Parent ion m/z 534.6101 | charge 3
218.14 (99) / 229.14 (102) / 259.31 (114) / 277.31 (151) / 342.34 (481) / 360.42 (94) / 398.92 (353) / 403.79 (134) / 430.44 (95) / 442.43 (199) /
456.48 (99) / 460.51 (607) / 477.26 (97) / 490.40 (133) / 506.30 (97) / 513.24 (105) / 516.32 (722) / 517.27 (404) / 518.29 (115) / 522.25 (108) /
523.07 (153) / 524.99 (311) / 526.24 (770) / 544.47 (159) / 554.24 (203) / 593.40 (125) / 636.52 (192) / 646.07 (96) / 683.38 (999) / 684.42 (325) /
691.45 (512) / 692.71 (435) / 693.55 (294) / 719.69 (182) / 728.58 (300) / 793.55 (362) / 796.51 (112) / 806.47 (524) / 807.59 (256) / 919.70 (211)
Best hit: HDTSLEIDFNVLAK
Match probability: 99%
Formula: C71H112N18O24 | Calculated monoisotopic mass: 1600.8097 Da | Intensity explained: 66% | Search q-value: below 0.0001 | Neutral mass: 1600.808 Da | Order not shown by the fragments: H1-L5
Fragment annotation: y(2) 218.14; y(4) 430.44; y(5) 544.47; y(6) 691.45; y(7) 806.47; y(7)++ 403.79; y(8) 919.70; y(8)++ 460.51; y(9)++ 524.99; b(5) 554.24; b(6) 683.38; b(6)++ 342.34; b(7) 796.51; b(7)++ 398.92; b(8)++ 456.48; b(11)++ 636.52; b(12)++ 692.71; b(13)++ 728.58; y(5)-H2O or a(5) 526.24; b(6) isotope 684.42; y(7) isotope 807.59

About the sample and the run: The study's record names Bathymodiolus thermophilus and Bathymodiolus azoricus. Sample details: material: gill tissue. Peptides were generated by digestion with trypsin. Fragment m/z values are accurate only to about 0.5.